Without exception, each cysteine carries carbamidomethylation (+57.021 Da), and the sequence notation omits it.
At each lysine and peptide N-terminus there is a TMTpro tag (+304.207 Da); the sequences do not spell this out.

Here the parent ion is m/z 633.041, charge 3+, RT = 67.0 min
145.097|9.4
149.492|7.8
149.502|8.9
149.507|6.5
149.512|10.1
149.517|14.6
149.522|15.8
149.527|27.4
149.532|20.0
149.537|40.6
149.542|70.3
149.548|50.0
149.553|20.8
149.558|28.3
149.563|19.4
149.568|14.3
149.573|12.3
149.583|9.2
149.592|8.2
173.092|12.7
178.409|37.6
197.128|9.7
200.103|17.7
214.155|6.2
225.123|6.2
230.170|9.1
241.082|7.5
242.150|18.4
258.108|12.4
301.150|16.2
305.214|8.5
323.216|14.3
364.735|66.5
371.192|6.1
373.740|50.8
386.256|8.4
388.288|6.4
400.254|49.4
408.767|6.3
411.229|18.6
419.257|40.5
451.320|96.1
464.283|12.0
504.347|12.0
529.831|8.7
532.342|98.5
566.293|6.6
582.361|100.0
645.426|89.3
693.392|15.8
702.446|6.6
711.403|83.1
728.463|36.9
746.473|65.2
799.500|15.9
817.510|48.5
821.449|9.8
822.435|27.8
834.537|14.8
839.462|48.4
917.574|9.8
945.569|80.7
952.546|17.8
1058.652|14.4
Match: NILTAQLQEMK, 99%
Calculated monoisotopic mass: 1896.1000 Da | Explained intensity: 60% | Source protein: Golgin subfamily A member 1 (GOLGA1, Q92805) | Measured neutral mass: 1896.101 Da | Stretches of unproven order: none
Fragment ions:
y1	451.320
y2	582.361
y3	711.403
y4	839.462
y5	952.546
b1	419.257
b2	532.342
b3	645.426
b4	746.473
b5	817.510
b6	945.569
b7	1058.652
y3-H2O	693.392
y4-H2O	821.449
y4-NH3	822.435
y4-H2O++	411.229
b4-H2O	728.463
b5-H2O	799.500
a2	504.347
a6	917.574
internal-TA-CO	145.097
internal-TA	173.092
internal-AQ	200.103
internal-QL-CO	214.155
internal-QL	242.150
internal-QE	258.108
internal-TAQ	301.150
internal-LQE	371.192
whole tag	305.214

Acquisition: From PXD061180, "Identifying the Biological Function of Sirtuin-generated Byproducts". Sample species: Homo sapiens. The sample: strain: HCT116; material: cell lysate; extract: soluble fraction after 48-58 °C heat gradient; multiplexed treatments: water control, O-acetyl-ADP-ribose, ADP-ribose, nicotinamide, NAD, AMP (1 mM each). The digesting enzyme was trypsin. Setup: Orbitrap Fusion Lumos, HCD.